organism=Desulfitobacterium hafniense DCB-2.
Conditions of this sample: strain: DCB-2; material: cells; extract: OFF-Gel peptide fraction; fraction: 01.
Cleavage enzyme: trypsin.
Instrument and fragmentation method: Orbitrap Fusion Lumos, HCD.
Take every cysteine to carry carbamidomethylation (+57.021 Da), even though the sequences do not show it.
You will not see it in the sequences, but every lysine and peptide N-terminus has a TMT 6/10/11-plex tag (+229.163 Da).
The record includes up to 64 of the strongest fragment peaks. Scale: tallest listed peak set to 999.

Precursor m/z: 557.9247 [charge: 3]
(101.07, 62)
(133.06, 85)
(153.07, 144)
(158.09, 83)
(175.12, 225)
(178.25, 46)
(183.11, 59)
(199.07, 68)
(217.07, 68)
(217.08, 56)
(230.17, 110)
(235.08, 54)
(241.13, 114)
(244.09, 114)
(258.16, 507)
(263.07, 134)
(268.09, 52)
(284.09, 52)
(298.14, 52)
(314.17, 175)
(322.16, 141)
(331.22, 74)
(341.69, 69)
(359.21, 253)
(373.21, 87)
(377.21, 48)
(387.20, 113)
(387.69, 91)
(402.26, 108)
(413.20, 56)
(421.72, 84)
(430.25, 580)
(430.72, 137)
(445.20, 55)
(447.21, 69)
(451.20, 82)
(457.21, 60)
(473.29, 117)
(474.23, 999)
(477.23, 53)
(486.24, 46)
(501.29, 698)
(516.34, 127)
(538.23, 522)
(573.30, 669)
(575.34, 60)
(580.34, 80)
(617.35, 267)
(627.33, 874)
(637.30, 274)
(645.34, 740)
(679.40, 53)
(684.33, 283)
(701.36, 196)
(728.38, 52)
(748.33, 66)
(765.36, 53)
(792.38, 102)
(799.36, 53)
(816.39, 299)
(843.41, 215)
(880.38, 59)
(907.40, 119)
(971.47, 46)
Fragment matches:
175.12,y1 +R
322.16,y2 +M[+15.9949]
451.20,y3 +E
538.23,y4 +S
637.30,y5 +V
765.36,y6 +Q
880.38,y7 +D
359.21,b1 +E
430.25,b2 +A
501.29,b3 +A
645.34,b5 +GS
792.38,b6 +M[+15.9949]
907.40,b7 +D
158.09,y1-NH3
258.16,y2-CH4SO
153.07,y2-NH3²⁺
387.20,y3-CH4SO
474.23,y4-CH4SO
573.30,y5-CH4SO
701.36,y6-CH4SO
748.33,y6-NH3
816.39,y7-CH4SO
627.33,b5-H2O
728.38,b6-CH4SO
843.41,b7-CH4SO
971.47,b8-CH4SO
331.22,a1
402.26,a2
473.29,a3
617.35,a5
199.07,int. SE-H2O
217.07,int. SM[+15.9949]-H2O
217.08,int. SE
235.08,int. SM[+15.9949]
244.09,int. DQ
263.07,int. M[+15.9949]D
101.07,Imm-Q
230.17,tag ion
Call: EAAGSM[+15.9949]DQVSEM[+15.9949]R
Confidence: 99%
Next best: n/a
Mods: oxidation on M6 and oxidation on M12; Elemental formula: C62[13C]4H111N18[15N]O27S2; Calculated monoisotopic mass: 1670.7443 Da; Precursor mass error: +4.8 ppm; Backbone bonds with an ion: 11 of 12; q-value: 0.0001; Source protein: 4-hydroxy-tetrahydrodipicolinate synthase (dapA, B8FQY8); Organism: Desulfitobacterium hafniense; Measured neutral mass: 1670.752 Da